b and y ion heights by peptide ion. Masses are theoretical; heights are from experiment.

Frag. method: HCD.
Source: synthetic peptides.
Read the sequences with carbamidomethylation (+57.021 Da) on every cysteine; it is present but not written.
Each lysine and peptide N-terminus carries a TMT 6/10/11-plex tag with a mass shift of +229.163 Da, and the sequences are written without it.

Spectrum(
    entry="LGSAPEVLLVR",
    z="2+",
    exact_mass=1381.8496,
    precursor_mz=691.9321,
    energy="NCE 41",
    msms={175.119: (86, "y1+"), 274.187: (11, "y2+"), 343.254: (36, "b1+"), 387.271: (8, "y3+"), 400.276: (17, "b2+"), 487.308: (33, "b3+"), 500.355: (8, "y4+"), 558.345: (70, "b4+"), 599.424: (35, "y5+"), 655.398: (3, "b5+"), 728.466: (2, "y6+"), 784.440: (100, "b6+"), 825.519: (32, "y7+"), 883.509: (67, "b7+"), 896.556: (12, "y8+"), 983.588: (11, "y9+"), 996.593: (33, "b8+"), 1040.610: (54, "y10+"), 1109.677: (10, "b9+")}
)

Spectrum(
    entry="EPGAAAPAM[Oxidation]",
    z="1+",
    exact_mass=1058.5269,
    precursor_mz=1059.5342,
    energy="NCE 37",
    msms={166.053: (9, "y1+"), 237.090: (8, "y2+"), 334.143: (32, "y3+"), 359.213: (100, "b1+"), 405.180: (6, "y4+"), 456.266: (7, "b2+"), 513.287: (19, "b3+"), 584.324: (67, "b4+"), 655.361: (100, "b5+"), 701.329: (3, "y8+"), 726.398: (56, "b6+"), 823.451: (3, "b7+"), 894.488: (3, "b8+")}
)

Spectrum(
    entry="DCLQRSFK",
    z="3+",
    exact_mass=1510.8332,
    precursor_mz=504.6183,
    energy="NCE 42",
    msms={262.176: (4, "y2++"), 345.197: (72, "b1+"), 376.276: (89, "y1+"), 383.742: (7, "y4++"), 447.772: (7, "y5++"), 451.739: (22, "b5++"), 495.255: (7, "b6++"), 505.228: (100, "b2+"), 523.344: (48, "y2+"), 568.790: (4, "b7++"), 584.329: (49, "y7++"), 610.376: (61, "y3+"), 618.312: (41, "b3+"), 746.370: (15, "b4+"), 1136.572: (1, "b7+")}
)

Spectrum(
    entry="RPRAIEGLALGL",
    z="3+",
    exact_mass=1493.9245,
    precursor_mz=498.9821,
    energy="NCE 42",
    msms={132.102: (59, "y1+"), 189.123: (53, "y2+"), 302.207: (2, "y3+"), 320.216: (4, "b3++"), 355.735: (3, "b4++"), 386.271: (8, "b1+"), 412.277: (3, "b5++"), 476.798: (20, "b6++"), 505.309: (87, "b7++"), 561.851: (100, "b8++"), 597.369: (62, "b9++"), 639.425: (1, "b3+"), 653.911: (4, "b10++"), 682.422: (4, "b11++"), 1009.610: (2, "b7+"), 1122.694: (2, "b8+"), 1193.732: (2, "b9+")}
)